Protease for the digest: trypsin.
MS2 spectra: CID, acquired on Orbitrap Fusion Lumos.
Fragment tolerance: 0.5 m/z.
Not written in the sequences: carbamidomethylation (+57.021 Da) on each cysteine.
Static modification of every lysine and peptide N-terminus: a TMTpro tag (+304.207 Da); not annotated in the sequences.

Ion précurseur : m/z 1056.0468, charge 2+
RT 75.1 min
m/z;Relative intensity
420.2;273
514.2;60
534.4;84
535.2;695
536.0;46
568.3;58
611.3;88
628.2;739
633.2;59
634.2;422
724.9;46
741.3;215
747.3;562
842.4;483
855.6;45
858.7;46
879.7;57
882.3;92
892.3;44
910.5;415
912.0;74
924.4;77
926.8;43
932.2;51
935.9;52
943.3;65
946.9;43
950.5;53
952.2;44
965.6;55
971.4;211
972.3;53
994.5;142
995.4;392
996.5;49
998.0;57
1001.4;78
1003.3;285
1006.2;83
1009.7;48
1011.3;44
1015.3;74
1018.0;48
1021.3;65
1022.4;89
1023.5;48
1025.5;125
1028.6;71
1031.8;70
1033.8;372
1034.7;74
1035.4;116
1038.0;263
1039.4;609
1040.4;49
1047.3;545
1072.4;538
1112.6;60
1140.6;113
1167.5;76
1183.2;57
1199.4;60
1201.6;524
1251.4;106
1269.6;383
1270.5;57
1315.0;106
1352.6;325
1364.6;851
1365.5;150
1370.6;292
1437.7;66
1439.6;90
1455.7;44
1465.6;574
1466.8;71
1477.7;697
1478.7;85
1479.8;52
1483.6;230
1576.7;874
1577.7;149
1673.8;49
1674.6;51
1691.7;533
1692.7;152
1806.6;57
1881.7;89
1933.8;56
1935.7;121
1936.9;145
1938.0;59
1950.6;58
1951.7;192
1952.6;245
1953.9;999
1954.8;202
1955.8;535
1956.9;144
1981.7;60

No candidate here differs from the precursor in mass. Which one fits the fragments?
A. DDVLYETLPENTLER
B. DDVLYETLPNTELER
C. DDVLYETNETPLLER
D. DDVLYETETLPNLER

Answer: D, DDVLYETETLPNLER. Matched b and y ions per candidate: 17 for A, 16 for B, 15 for C and 21 for D.

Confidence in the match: confident
Interpreted peaks:
m/z 628.2: y5
m/z 741.3: y6
m/z 842.4: y7
m/z 971.4: y8
m/z 1072.4: y9
m/z 1201.6: y10
m/z 1364.6: y11
m/z 1477.7: y12
m/z 1576.7: y13
m/z 1691.7: y14
m/z 420.2: b1
m/z 535.2: b2
m/z 634.2: b3
m/z 747.3: b4
m/z 910.5: b5
m/z 1039.4: b6
m/z 1140.6: b7
m/z 1269.6: b8
m/z 1370.6: b9
m/z 1483.6: b10
m/z 514.2: y4-NH3
m/z 611.3: y5-NH3
m/z 1673.8: y14-H2O
m/z 892.3: b5-H2O
m/z 1021.3: b6-H2O
m/z 1251.4: b8-H2O
m/z 1352.6: b9-H2O
m/z 1465.6: b10-H2O
m/z 882.3: a5
m/z 1112.6: a7
m/z 1455.7: a10
m/z 1047.3: precursor-H2O 2+
m/z 536.0: b2 13C
m/z 972.3: y8 13C
m/z 1040.4: b6 13C
m/z 1270.5: b8 13C
m/z 1365.5: y11 13C
m/z 1466.8: b10-H2O 13C
m/z 1478.7: y12 13C
m/z 1577.7: y13 13C
m/z 1692.7: y14 13C